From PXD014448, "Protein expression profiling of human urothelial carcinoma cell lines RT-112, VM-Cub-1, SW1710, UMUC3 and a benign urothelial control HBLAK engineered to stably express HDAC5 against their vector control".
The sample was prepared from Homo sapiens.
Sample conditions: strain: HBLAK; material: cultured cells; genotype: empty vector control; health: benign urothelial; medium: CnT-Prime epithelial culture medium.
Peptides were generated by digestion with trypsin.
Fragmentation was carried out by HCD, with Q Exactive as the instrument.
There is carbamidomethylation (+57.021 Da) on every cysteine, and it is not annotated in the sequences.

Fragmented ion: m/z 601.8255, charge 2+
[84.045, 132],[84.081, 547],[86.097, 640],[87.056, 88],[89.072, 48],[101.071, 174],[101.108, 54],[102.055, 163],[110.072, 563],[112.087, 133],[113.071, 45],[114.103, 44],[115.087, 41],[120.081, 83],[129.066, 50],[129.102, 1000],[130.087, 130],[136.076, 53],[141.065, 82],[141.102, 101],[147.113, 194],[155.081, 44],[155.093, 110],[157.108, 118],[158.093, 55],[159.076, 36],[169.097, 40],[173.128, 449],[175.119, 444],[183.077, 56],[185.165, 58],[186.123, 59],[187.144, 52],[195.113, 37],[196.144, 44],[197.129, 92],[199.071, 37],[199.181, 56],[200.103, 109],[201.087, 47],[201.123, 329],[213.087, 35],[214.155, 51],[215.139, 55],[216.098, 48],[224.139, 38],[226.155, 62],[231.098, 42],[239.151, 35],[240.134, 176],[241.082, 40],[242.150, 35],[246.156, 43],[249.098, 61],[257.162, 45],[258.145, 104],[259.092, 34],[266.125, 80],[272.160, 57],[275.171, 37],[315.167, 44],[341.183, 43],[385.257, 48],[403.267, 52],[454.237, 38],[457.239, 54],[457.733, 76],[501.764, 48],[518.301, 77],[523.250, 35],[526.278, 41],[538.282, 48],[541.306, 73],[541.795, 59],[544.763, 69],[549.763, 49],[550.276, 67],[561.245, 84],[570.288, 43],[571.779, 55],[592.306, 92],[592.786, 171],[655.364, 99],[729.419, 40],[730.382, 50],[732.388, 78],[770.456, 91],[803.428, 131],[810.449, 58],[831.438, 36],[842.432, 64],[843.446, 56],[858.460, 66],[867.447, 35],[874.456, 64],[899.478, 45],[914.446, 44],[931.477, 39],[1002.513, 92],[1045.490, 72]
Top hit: SLAQAEAEKQK
Confidence in the match: 0.99
PTMs: none; Chemical formula: C50H87N15O19; Intensity explained: 46%; Protein: Plectin (PLEC, Q15149); Taxon: Homo sapiens; Measured neutral mass: 1201.636 Da; Residues whose order the peaks leave open: S1-L2, E6-E8
Ions assigned:
m/z 147.113: y1
m/z 275.171: y2
m/z 403.267: y3
m/z 732.388: y6
m/z 803.428: y7
m/z 931.477: y8
m/z 1002.513: y9
m/z 501.764: y9++
m/z 201.123: b2
m/z 272.160: b3
m/z 129.102: y1-H2O
m/z 130.087: y1-NH3
m/z 257.162: y2-H2O
m/z 258.145: y2-NH3
m/z 385.257: y3-H2O
m/z 457.239: y8-H2O++
m/z 457.733: y8-NH3++
m/z 173.128: a2
m/z 84.045: immonium E-H2O
m/z 84.081: immonium K-NH3
m/z 86.097: immonium L/I
m/z 101.071: immonium Q
m/z 101.108: immonium K
m/z 102.055: immonium E